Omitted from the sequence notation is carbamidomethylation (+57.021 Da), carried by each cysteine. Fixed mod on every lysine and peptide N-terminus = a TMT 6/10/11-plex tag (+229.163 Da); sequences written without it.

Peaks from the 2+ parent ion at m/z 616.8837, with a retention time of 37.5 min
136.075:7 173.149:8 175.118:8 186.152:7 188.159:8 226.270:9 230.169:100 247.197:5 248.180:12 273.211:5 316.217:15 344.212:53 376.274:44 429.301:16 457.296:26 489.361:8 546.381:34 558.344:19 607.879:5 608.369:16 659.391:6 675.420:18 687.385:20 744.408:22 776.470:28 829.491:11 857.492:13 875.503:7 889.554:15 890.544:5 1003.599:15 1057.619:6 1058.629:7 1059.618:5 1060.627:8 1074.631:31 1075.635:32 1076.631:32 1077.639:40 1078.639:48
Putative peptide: NLTEGLK
Conf.: 55%
Lower-ranked matches: NLTEGIK 30%; NITEGLK 10%
Neutral mass: 1231.753 Da
Matched peaks for the first candidate: 230.169: intact tag, 316.217: a1, 344.212: b1, 376.274: y1, 429.301: a2, 457.296: b2, 489.361: y2, 546.381: y3, 558.344: b3, 607.879: precursor-H2O^2+, 608.369: precursor-NH3^2+, 659.391: a4, 675.420: y4, 687.385: b4, 744.408: b5, 776.470: y5, 829.491: a6, 857.492: b6, 889.554: y6

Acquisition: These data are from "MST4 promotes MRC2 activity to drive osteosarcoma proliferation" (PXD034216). The sample under study is from Homo sapiens. Sample conditions: strain: SaOS-2; material: osteosarcoma cells; tmt mix: MST4 overexpression and empty vector control, three replicates each. The proteins had been digested by trypsin. MS/MS on Orbitrap Fusion, fragmentation by HCD.